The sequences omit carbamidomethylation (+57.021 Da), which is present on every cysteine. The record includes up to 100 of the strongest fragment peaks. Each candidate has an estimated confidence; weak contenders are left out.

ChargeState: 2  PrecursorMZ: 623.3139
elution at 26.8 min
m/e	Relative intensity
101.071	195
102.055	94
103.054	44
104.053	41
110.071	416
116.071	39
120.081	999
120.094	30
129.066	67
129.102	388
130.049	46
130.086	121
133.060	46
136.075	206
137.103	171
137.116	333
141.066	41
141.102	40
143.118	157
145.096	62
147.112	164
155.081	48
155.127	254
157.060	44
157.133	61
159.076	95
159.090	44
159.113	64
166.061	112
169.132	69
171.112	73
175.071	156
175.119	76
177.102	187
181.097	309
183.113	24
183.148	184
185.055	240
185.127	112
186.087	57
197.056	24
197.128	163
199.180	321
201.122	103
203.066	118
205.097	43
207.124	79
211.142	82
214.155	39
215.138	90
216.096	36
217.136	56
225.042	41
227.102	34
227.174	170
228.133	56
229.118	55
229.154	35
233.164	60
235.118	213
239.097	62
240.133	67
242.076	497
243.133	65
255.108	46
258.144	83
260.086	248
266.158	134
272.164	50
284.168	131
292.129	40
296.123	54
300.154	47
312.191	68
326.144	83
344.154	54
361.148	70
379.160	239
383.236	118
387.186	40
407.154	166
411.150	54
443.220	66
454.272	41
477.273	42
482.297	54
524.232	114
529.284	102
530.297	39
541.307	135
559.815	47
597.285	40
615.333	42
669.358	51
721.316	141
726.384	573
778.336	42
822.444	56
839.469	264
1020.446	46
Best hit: DSGFIGQSAVEK[Label:13C(6)15N(2)], 0.99
Modified residues: a heavy SILAC label on K12
Mass error: +0.3 ppm
Explained intensity: 45%
Bonds covered: 10 of 11
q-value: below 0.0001
From protein: SMC5-SMC6 complex localization factor protein 2 (SLF2, Q8IX21)
Residues: 763-774
Measured neutral mass: 1244.613 Da
Fragment ions: y(1)+ 155.127 | y(2)+ 284.168 | y(3)+ 383.236 | y(4)+ 454.272 | y(5)+ 541.307 | y(6)+ 669.358 | y(7)+ 726.384 | y(8)+ 839.469 | b(2)+ 203.066 | b(3)+ 260.086 | b(4)+ 407.154 | y(1)-H2O+ 137.116 | y(2)-H2O+ 266.158 | y(8)-NH3+ 822.444 | b(2)-H2O+ 185.055 | b(3)-H2O+ 242.076 | a(2)+ 175.071 | a(4)+ 379.160 | SAV-H2O internal 240.133 | SAV internal 258.144 | SGF internal 292.129 | AVE internal 300.154 | GQSA internal 344.154 | SAVE internal 387.186 | Imm-Q 101.071 | Imm-E 102.055 | Imm-F 120.081

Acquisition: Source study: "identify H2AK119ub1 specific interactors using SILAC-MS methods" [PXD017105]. Biological source: Homo sapiens. Recorded for this sample: strain: HEK293T; material: nuclear extract pull-down; extract: mononucleosome pull-down, in-gel digest; bait: H2AK119ub1 mononucleosome and unmodified H2A mononucleosome mixed. Digestion protease: trypsin. Mass spectrometer: Q Exactive. Fragmentation method: HCD.